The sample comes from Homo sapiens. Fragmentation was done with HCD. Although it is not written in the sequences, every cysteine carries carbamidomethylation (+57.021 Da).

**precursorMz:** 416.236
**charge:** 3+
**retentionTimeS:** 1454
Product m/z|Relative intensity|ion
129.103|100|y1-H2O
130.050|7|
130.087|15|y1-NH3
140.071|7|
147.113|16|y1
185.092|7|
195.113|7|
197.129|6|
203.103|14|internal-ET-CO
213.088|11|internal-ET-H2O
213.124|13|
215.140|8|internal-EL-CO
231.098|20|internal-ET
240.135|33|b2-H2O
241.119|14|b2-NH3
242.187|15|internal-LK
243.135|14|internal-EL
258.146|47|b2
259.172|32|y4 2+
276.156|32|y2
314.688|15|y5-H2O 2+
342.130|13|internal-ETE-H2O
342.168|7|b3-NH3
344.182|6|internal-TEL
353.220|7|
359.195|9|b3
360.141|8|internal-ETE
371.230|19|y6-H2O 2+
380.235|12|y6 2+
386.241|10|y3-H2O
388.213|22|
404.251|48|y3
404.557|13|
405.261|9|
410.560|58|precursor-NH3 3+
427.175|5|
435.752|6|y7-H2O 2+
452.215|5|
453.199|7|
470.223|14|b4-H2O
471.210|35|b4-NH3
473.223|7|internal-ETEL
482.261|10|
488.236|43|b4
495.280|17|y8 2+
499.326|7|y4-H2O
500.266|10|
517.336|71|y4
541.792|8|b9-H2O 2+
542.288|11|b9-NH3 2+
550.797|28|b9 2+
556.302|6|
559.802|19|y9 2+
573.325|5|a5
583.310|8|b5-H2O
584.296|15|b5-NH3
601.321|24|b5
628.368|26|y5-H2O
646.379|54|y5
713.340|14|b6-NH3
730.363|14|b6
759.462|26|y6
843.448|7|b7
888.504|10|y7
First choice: KETELELKEK
Conf.: 99%
Alternatives: n/a
Molecular formula: C54H95N13O20
Theoretical neutral mass: 1245.6816 Da
Explained intensity: 88%
Organism: Homo sapiens
Measured neutral mass: 1245.686 Da
Stretches of unproven order: none